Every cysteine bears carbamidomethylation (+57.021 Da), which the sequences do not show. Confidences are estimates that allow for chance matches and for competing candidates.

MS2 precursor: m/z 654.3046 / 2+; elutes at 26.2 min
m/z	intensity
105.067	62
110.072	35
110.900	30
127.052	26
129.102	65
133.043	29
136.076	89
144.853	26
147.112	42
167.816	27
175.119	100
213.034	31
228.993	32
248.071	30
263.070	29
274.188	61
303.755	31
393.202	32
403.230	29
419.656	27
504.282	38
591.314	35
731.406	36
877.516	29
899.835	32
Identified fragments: 175.119: y1 +R, 274.188: y2 +V, 403.230: y3 +E, 504.282: y4 +T, 731.406: y6 +NL, 248.071: b2 +SC, 133.043: C(cam) immonium
Sequence: SCNNTNLTEVR
Reliability: 0.99
Modified residues: only the fixed ones; Formula: C50H86N18O21S; Error: +0.8 ppm; Share of listed intensity explained: 32%; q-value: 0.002; Organism: Drosophila melanogaster; Measured neutral mass: 1306.595 Da; Stretches of unproven order: S1-C2, N3-T5, N6-L7

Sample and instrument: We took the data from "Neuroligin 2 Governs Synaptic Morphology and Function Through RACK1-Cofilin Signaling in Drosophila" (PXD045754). The sample under study is from Drosophila melanogaster. Experimental condition: extract: affinity pull-down. Digestion of the proteins employed trypsin. These are HCD spectra acquired on Q Exactive.